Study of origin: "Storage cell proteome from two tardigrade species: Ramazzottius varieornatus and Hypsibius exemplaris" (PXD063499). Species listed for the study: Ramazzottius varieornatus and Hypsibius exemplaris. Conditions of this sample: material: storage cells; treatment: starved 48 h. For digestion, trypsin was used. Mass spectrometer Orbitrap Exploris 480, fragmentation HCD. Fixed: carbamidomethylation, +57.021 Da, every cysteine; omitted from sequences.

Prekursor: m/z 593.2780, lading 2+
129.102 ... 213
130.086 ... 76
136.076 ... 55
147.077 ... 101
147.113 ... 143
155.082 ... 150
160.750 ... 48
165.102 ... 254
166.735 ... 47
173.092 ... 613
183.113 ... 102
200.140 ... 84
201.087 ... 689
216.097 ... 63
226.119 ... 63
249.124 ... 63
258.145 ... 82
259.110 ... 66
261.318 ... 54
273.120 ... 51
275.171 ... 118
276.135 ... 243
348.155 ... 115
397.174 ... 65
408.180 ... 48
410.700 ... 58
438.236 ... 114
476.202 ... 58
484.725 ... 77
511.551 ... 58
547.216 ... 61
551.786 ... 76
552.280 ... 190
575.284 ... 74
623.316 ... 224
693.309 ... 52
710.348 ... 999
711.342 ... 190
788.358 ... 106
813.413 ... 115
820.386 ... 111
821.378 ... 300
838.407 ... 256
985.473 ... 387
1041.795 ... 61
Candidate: AEFQSANYQK, very high
Chemical formula: C52H76N14O18
Monoisotopic mass: 1184.5462 Da
Error: -4.0 ppm
Matched intensity: 71%
Bond coverage: 8 of 9
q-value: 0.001
Protein: Peptidase M20 domain-containing protein 2 (RvY_00794-1, A0A1D1UK63)
Protein positions: 73-82
Taxon: Ramazzottius varieornatus
Neutral mass: 1184.541 Da
Order not shown by the fragments: A1-E2
Peak annotations:
y6: 710.348
b2: 201.087
a2: 173.092
y8: 985.473
y7-NH3: 821.378
y7: 838.407
int. FQ: 276.135
y5: 623.316
y1-H2O: 129.102
y4: 552.280
y1: 147.113
y2: 275.171
b3: 348.155
y3: 438.236
y2-NH3: 258.145
y8-NH3^2: 484.725
y1-NH3: 130.086
int. QS: 216.097
y7-H2O^2: 410.700
Y immonium: 136.076
int. SAN: 273.120